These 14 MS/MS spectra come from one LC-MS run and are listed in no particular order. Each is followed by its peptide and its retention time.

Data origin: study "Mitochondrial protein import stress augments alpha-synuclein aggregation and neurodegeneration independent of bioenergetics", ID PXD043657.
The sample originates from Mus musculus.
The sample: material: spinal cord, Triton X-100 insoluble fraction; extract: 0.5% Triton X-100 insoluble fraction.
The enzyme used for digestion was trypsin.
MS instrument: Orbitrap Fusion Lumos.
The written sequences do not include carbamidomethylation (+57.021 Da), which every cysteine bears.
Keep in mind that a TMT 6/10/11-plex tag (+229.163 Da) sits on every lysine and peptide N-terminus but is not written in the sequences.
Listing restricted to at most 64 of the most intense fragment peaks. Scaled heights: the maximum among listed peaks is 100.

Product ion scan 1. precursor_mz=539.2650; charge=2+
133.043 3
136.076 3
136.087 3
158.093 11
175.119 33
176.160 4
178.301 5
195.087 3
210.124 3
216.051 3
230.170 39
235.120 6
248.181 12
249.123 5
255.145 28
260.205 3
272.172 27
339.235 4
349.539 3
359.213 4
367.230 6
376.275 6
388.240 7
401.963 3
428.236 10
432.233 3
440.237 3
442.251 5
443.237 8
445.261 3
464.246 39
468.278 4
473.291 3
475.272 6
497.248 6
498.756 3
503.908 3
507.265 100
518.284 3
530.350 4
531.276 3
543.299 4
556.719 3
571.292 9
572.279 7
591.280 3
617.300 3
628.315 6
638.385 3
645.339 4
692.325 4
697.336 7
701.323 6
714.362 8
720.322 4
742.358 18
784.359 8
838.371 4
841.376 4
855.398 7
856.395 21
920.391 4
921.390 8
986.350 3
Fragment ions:
- y1 +R, 175.119
- y2 +P, 272.172
- y4 +GN, 443.237
- y5 +E, 572.279
- y6 +E, 701.323
- y1-NH3, 158.093
- y2-NH3, 255.145
- b2-CH4SO, 442.251
- b3-CH4SO, 571.292
- b4-CH4SO, 628.315
- b5-CH4SO, 742.358
- p-CH4SO^2+, 507.265
- tag ion, 230.170
Proposed peptides:
- M(+15.99)EEGNPR (confidence 99%)
tR = 11.2 min

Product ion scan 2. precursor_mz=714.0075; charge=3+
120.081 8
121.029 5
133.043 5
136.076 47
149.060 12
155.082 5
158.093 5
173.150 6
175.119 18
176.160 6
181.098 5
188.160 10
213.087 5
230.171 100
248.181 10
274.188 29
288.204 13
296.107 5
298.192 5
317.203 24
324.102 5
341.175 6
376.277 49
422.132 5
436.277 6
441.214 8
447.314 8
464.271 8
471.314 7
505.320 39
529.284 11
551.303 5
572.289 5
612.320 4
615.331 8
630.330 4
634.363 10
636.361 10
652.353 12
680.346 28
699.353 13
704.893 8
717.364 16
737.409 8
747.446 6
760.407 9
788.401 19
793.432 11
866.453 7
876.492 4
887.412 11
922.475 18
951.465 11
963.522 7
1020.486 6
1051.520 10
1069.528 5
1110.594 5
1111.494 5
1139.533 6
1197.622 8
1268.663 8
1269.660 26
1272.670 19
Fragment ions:
- y1 +K, 376.277
- y2 +E, 505.320
- y3 +M, 636.361
- y4 +T, 737.409
- y5 +E, 866.453
- b1 +S, 317.203
- b3 +PD, 529.284
- b4 +T, 630.330
- b5 +S, 717.364
- b6 +A, 788.401
- b7 +Y, 951.465
- b8 +C, 1111.494
- b4-H2O, 612.320
- b5-H2O, 699.353
- a6, 760.407
- immonium C(cam), 133.043
- immonium Y, 136.076
- tag ion, 230.171
Proposed peptides:
- SPDTSAYCYETMEK (confidence 99%)
tR = 80.5 min

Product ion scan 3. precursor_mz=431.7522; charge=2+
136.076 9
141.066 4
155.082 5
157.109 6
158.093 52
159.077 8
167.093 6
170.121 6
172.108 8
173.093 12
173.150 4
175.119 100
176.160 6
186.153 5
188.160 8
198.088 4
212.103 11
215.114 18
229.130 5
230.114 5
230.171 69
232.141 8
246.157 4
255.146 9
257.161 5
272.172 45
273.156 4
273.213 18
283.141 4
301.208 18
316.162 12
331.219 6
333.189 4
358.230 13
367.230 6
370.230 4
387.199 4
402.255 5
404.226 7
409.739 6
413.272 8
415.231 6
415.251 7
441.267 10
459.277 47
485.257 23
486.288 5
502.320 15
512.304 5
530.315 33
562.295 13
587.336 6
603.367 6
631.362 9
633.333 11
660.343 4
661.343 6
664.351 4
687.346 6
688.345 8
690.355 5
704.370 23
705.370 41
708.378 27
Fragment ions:
- y1 +R, 175.119
- y2 +G, 232.141
- y3 +T, 333.189
- y4 +A, 404.226
- y6 +GT, 562.295
- b1 +A, 301.208
- b2 +G, 358.230
- b3 +T, 459.277
- b4 +A, 530.315
- b5 +T, 631.362
- y1-H2O, 157.109
- y1-NH3, 158.093
- y2-NH3, 215.114
- y3-NH3, 316.162
- y4-NH3, 387.199
- b3-H2O, 441.267
- b4-H2O, 512.304
- a1, 273.213
- a4, 502.320
- a5, 603.367
- int GT-H2O, 141.066
- int TA-H2O, 155.082
- int GT, 159.077
- int TA, 173.093
- int GTA-H2O, 212.103
- int GTA, 230.114
- tag ion, 230.171
Proposed peptides:
- AGTATGR (confidence 99%)
tR = 9.7 min

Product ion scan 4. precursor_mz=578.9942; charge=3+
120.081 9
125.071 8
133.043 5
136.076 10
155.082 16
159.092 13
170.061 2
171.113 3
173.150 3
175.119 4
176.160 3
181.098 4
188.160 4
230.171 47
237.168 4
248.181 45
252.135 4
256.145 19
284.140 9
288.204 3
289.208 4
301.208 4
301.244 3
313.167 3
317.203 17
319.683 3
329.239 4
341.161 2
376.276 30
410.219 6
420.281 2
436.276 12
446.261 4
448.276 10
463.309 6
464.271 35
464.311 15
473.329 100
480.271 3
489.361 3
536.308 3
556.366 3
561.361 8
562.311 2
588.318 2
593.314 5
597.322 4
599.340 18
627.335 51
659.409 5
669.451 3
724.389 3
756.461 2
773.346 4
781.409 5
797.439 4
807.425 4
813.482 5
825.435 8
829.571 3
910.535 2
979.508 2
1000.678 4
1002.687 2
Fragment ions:
- y1 +K, 376.276
- y2 +P, 473.329
- y2^2+, 237.168
- y3 +W, 659.409
- y4 +P, 756.461
- y5 +G, 813.482
- y6 +P, 910.535
- b1 +S, 317.203
- b2 +F, 464.271
- b3 +Y, 627.335
- b4 +P, 724.389
- b5 +T, 825.435
- b7 +PG, 979.508
- b2-H2O, 446.261
- b5-H2O, 807.425
- a1, 289.208
- a2, 436.276
- a3, 599.340
- a5, 797.439
- int PG, 155.082
- int PGP, 252.135
- int PW-CO, 256.145
- int PW, 284.140
- int GPW, 341.161
- immonium F, 120.081
- immonium Y, 136.076
- immonium W, 159.092
- tag ion, 230.171
Proposed peptides:
- SFYPTPGPWPK (confidence 99%)
tR = 96.9 min

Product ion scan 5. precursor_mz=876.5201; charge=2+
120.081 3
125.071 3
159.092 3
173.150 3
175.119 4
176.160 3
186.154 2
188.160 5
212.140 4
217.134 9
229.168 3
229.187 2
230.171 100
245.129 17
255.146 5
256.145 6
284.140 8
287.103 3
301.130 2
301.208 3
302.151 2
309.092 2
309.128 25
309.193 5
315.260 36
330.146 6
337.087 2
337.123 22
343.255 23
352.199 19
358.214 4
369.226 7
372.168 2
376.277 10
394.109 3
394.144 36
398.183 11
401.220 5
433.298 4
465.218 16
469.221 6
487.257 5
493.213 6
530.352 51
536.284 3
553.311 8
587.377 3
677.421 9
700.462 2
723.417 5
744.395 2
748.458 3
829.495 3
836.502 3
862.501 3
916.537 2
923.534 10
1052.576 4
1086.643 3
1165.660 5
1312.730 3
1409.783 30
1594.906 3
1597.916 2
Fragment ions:
- y1 +R, 175.119
- y3 +PP, 369.226
- y5 +PS, 553.311
- y7 +GL, 723.417
- y8 +L, 836.502
- y9 +S, 923.534
- y10 +E, 1052.576
- y11 +L, 1165.660
- y12 +F, 1312.730
- y13 +P, 1409.783
- b1 +I, 343.255
- b3 +PF, 587.377
- b4 +L, 700.462
- b6 +ES, 916.537
- b8 +LG, 1086.643
- y2-NH3, 255.146
- y3-NH3, 352.199
- y5-NH3, 536.284
- a1, 315.260
- int PFL, 358.214
- int PFLE, 487.257
- immonium F, 120.081
- tag ion, 230.171
Proposed peptides:
- IPFLESLGLPSPPR (confidence 99%)
tR = 127.0 min

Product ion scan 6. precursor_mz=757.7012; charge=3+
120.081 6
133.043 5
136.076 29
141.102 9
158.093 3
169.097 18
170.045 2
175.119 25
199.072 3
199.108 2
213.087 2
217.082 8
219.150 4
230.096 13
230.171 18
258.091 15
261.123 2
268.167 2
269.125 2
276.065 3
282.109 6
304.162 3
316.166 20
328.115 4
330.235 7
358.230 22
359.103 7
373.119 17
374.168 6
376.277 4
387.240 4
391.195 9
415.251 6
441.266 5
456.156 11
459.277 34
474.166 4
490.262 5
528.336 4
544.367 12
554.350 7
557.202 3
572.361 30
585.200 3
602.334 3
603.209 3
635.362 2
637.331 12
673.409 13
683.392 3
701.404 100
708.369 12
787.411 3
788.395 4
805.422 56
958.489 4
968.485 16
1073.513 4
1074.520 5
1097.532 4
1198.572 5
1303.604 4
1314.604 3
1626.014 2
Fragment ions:
- y1 +R, 175.119
- y2 +E, 304.162
- y3 +S, 391.195
- y4 +V, 490.262
- y5 +F, 637.331
- y6 +A, 708.369
- y7 +P, 805.422
- y8 +Y, 968.485
- y9 +E, 1097.532
- y10 +T, 1198.572
- b1 +Q, 358.230
- b2 +T, 459.277
- b3 +L, 572.361
- b4 +E, 701.404
- b6 +PC, 958.489
- b7 +D, 1073.513
- b9 +TE, 1303.604
- y1-NH3, 158.093
- y3-NH3, 374.168
- y7-H2O, 787.411
- y7-NH3, 788.395
- b2-H2O, 441.266
- b3-H2O, 554.350
- b4-H2O, 683.392
- a1, 330.235
- a3, 544.367
- a4, 673.409
- int PA-CO, 141.102
- int PA, 169.097
- int DT-H2O, 199.072
- int DT, 217.082
- int PC-CO, 230.096
- int PC, 258.091
- int YP, 261.123
- int CD, 276.065
- int PAF, 316.166
- int PCD, 373.119
- int PCDT, 474.166
- int PCDTE, 603.209
- immonium F, 120.081
- immonium C(cam), 133.043
- immonium Y, 136.076
- tag ion, 230.171
- b7 iso1, 1074.520
Proposed peptides:
- QTLEPCDTEYPAFVSER (confidence 99%)
tR = 93.7 min

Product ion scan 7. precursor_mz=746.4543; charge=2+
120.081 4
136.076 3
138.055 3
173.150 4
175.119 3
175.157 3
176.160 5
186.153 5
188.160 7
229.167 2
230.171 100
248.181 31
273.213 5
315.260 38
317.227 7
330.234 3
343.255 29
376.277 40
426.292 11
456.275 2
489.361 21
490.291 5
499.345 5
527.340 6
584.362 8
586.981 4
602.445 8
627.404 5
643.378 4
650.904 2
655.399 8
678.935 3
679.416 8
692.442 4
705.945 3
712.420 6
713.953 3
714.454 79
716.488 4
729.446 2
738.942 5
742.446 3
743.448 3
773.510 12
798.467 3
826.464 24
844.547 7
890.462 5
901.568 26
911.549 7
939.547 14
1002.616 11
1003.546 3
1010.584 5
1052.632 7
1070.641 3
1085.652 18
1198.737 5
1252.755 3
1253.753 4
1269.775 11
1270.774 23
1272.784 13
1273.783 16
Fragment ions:
- y1 +K, 376.277
- y2 +L, 489.361
- y3 +I, 602.445
- y4 +N, 716.488
- y5 +G, 773.510
- y6 +A, 844.547
- y7 +G, 901.568
- y8 +T, 1002.616
- b1 +L, 343.255
- b2 +M(+15.99), 490.291
- b7, 890.462
- b8 +I, 1003.546
- y9-CH4SO, 1085.652
- b2-CH4SO, 426.292
- b3-CH4SO, 527.340
- b4-CH4SO, 584.362
- b5-CH4SO, 655.399
- b6-CH4SO, 712.420
- b7-CH4SO, 826.464
- b8-CH4SO, 939.547
- b9-CH4SO, 1052.632
- a1, 315.260
- p-CH4SO^2+, 714.454
- tag ion, 230.171
Proposed peptides:
- LM(+15.99)TGAGNILK (confidence 99%)
tR = 76.3 min

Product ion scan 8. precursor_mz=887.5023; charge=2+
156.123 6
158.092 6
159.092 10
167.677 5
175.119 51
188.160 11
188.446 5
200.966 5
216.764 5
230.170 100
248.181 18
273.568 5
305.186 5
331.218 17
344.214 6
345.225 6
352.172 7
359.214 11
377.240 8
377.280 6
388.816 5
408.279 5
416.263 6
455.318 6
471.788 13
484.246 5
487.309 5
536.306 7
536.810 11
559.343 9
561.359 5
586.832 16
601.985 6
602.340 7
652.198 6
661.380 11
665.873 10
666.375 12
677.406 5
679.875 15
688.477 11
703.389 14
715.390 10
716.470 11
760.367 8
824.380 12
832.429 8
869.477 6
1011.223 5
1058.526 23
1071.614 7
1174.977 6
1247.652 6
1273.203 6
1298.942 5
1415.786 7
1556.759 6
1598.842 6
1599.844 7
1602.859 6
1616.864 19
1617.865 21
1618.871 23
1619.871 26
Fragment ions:
- y1 +R, 175.119
- y3 +AV, 345.225
- y4 +A, 416.263
- y5 +W, 602.340
- y6 +T, 703.389
- y7 +E, 832.429
- y9 +PE, 1058.526
- y10 +K, 1415.786
- b1 +E, 359.214
- b2 +K, 716.470
- b5 +PEE, 1071.614
- b5^2+, 536.306
- b6^2+ +T, 586.832
- b7^2+ +W, 679.875
- b8^2+ +A, 715.390
- y1-NH3, 158.092
- a1, 331.218
- a2, 688.477
- immonium W, 159.092
- tag ion, 230.170
Proposed peptides:
- EKPEETWAAVR (confidence 99%)
tR = 72.0 min

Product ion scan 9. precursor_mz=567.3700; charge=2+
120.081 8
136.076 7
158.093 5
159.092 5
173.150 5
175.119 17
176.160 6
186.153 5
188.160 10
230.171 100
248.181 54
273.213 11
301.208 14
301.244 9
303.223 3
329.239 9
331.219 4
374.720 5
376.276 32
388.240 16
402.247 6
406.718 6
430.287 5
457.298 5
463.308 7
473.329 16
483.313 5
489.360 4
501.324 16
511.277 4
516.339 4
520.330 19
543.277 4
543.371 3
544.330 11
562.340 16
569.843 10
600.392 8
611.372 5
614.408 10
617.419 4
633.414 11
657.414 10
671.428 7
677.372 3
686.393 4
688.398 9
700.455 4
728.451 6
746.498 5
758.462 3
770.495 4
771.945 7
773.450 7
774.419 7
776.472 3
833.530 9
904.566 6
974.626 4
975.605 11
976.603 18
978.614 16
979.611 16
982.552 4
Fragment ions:
- y1 +K, 376.276
- y2 +S, 463.308
- y3 +G, 520.330
- y4 +L, 633.414
- y5 +L, 746.498
- y6 +S, 833.530
- b1 +A, 301.208
- b2 +S, 388.240
- b3 +L, 501.324
- b4 +L, 614.408
- b5 +G, 671.428
- b6 +S, 758.462
- b3-H2O, 483.313
- a1, 273.213
- a3, 473.329
- tag ion, 230.171
Proposed peptides:
- ASLLGSK (confidence 99%)
tR = 63.8 min

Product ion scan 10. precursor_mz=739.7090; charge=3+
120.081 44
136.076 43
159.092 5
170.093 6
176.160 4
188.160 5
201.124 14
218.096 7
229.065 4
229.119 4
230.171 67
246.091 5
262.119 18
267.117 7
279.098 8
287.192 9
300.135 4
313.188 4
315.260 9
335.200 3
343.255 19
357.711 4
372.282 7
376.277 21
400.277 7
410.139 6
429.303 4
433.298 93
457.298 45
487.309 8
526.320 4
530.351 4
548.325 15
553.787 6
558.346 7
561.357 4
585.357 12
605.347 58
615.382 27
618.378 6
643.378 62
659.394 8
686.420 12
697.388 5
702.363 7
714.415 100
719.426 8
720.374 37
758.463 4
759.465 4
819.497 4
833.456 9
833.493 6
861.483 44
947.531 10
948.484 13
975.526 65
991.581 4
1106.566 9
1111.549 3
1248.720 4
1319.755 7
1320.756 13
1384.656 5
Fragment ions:
- y1 +K, 376.277
- y2 +G, 433.298
- y3 +D, 548.325
- y4 +G, 605.347
- y5 +D, 720.374
- y6 +L, 833.456
- y7 +D, 948.484
- y8 +Y, 1111.549
- b1 +L, 343.255
- b2 +N, 457.298
- b3 +W, 643.378
- b4 +A, 714.415
- b5 +F, 861.483
- b6 +N, 975.526
- b7 +M, 1106.566
- b9 +YD, 1384.656
- y5-H2O, 702.363
- b4-NH3, 697.388
- a1, 315.260
- a2, 429.303
- a3, 615.382
- a4, 686.420
- a5, 833.493
- a6, 947.531
- int DL-CO, 201.124
- int NM-CO, 218.096
- int DL, 229.119
- int NM, 246.091
- int FN, 262.119
- int YD, 279.098
- int MYD, 410.139
- immonium F, 120.081
- immonium Y, 136.076
- immonium W, 159.092
- tag ion, 230.171
Proposed peptides:
- LNWAFNMYDLDGDGK (confidence 99%)
Probable co-eluting peptide: GLSATVTGGQK (2+), giving b2 400.277, b3 487.309, b4 558.346, y3 561.357, y4 618.378, b5 659.394, y5 719.426, b6 758.463
tR = 123.2 min

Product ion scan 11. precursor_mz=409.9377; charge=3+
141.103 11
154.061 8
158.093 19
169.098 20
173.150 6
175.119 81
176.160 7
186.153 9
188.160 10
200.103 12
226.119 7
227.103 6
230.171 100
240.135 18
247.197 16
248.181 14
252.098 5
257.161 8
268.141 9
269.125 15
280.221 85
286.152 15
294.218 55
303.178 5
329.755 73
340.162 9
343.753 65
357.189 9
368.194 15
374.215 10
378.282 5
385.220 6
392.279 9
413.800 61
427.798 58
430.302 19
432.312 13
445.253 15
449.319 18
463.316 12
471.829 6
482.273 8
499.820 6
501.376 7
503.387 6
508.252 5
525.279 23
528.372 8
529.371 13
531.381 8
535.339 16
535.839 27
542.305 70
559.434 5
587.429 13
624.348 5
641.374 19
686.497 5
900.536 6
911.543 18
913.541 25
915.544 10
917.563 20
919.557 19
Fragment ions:
- y1 +R, 175.119
- y2 +Q, 303.178
- y3 +A, 374.215
- y4 +A, 445.253
- y5 +P, 542.305
- y6 +V, 641.374
- b1 +K, 587.429
- b1^2+, 294.218
- b2 +V, 686.497
- b2^2+, 343.753
- b3^2+ +P, 392.279
- b4^2+ +A, 427.798
- b5^2+ +A, 463.316
- y1-NH3, 158.093
- y2-NH3, 286.152
- y3-NH3, 357.189
- y5-NH3, 525.279
- y6-NH3, 624.348
- a1, 559.434
- int PAA, 240.135
- int PAAQ, 368.194
- tag ion, 230.171
Proposed peptides:
- KVPAAQR (confidence 99%)
tR = 24.7 min

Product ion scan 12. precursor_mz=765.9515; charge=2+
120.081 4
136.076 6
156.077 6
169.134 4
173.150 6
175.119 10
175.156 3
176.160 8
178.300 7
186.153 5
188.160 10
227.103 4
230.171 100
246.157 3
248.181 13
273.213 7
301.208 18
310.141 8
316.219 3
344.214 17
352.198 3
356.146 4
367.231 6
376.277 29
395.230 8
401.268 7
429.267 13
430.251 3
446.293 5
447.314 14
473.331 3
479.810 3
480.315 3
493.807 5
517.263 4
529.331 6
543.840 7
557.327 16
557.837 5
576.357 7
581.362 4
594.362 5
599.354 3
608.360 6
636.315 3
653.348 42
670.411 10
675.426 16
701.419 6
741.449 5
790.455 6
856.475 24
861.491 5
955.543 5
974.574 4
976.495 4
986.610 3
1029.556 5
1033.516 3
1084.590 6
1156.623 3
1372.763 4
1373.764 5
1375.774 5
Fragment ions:
- y1 +K, 376.277
- y2 +A, 447.314
- y3 +E, 576.357
- y4 +V, 675.426
- y5 +D, 790.455
- y6 +A, 861.491
- y7 +L, 974.574
- b1 +A, 301.208
- b2 +Q, 429.267
- b3 +Q, 557.327
- b4 +L, 670.411
- b5 +A, 741.449
- b6 +D, 856.475
- b7 +V, 955.543
- b8 +E, 1084.590
- a1, 273.213
- a2, 401.268
- a3, 529.331
- tag ion, 230.171
Proposed peptides:
- AQQLADVEAK (confidence 99%)
tR = 72.5 min

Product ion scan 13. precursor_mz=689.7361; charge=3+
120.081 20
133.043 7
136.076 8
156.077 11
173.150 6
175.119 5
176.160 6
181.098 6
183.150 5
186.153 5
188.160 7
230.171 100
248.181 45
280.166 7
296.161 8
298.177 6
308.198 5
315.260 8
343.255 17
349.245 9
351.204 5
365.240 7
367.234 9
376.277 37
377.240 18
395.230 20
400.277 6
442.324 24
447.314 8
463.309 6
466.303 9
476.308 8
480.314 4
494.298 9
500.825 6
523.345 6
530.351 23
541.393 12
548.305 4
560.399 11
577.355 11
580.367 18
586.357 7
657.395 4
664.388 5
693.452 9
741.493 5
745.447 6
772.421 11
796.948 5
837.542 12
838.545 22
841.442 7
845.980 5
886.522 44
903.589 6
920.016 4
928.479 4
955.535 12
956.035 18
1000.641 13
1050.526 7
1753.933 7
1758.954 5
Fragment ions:
- y1 +K, 376.277
- y2 +F, 523.345
- y3 +G, 580.367
- y4 +L, 693.452
- y6 +PL, 903.589
- y7 +P, 1000.641
- y7^2+, 500.825
- y13^2+, 845.980
- b1 +F, 377.240
- b2 +V, 476.308
- b3 +T, 577.355
- b4 +S, 664.388
- b7-NH3, 1050.526
- a1, 349.245
- int PPL, 308.198
- immonium F, 120.081
- immonium C(cam), 133.043
- tag ion, 230.171
Proposed peptides:
- FVTSCSRPPLLGFK (confidence 99%)
tR = 96.7 min

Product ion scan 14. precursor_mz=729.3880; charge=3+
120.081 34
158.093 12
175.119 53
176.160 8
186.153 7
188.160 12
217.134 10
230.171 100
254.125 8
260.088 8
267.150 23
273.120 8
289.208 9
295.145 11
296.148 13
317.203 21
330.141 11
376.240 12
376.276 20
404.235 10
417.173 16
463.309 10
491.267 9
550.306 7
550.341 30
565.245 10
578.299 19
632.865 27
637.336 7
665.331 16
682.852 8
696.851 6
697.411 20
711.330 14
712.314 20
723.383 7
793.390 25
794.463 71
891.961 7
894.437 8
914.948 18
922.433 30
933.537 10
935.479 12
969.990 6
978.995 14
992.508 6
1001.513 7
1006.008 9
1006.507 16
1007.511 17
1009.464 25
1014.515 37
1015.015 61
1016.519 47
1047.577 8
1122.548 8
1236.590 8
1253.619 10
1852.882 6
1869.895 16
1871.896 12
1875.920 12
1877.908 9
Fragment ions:
- y1 +K, 376.276
- y2 +S, 463.309
- y3 +S, 550.341
- y4 +F, 697.411
- y5 +P, 794.463
- y9^2+, 632.865
- y14^2+, 891.961
- y15^2+ +S, 935.479
- b1 +S, 317.203
- b2 +S, 404.235
- b3 +S, 491.267
- b4 +S, 578.299
- b5 +S, 665.331
- b6 +Q, 793.390
- b7 +E, 922.433
- b8 +S, 1009.464
- b9 +L, 1122.548
- b10 +N, 1236.590
- b11^2+ +R, 696.851
- y6-NH3, 933.537
- y7-NH3, 1047.577
- a1, 289.208
- a2, 376.240
- a4, 550.306
- a5, 637.336
- a7, 894.437
- p-H2O^3+, 723.383
- immonium F, 120.081
- tag ion, 230.171
Proposed peptides:
- SSSSSQESLNRPFSSK (confidence 99%)
tR = 55.5 min